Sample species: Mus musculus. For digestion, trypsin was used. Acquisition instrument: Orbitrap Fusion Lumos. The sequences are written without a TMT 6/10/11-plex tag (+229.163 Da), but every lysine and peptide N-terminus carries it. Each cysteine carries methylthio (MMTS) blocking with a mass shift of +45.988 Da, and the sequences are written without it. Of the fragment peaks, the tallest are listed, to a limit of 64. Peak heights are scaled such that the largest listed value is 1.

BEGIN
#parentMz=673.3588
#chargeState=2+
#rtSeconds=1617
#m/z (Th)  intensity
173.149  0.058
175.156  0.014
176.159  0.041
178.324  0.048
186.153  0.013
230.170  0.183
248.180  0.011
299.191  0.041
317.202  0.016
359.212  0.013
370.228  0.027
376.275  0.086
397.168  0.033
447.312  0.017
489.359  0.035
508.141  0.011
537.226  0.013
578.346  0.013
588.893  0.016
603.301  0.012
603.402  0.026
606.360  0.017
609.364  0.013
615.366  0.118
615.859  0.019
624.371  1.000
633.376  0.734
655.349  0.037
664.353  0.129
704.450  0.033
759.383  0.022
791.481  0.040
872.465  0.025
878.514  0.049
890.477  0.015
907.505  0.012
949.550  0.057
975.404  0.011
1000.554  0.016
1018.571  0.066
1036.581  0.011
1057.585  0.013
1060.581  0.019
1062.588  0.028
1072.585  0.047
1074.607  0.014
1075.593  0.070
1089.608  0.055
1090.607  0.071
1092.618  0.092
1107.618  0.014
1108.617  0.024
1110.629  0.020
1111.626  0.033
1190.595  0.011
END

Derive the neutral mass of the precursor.
The m/z less the proton mass (1.00728), all multiplied by 2, is 1344.703 Da.

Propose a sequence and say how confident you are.
S[Phospho]ASSTNLK
Confidence in the match: very high, 99%
Could also be: nothing close

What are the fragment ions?
whole tag = 230.17, b2-H3PO4 = 370.23, y1 = 376.28, b1 = 397.17, y2 = 489.36, b3-H2O = 537.23, y3 = 603.40, precursor-H3PO4(2+) = 624.37, precursor-H2O(2+) = 664.35, y4 = 704.45, b6-H3PO4 = 759.38, y5 = 791.48, b7-H3PO4 = 872.47, y6 = 878.51, y7 = 949.55

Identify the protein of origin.
Citrate synthase, mitochondrial (Cs, Q9CZU6), residues 27 to 34 (other genes whose proteins hold it: 1).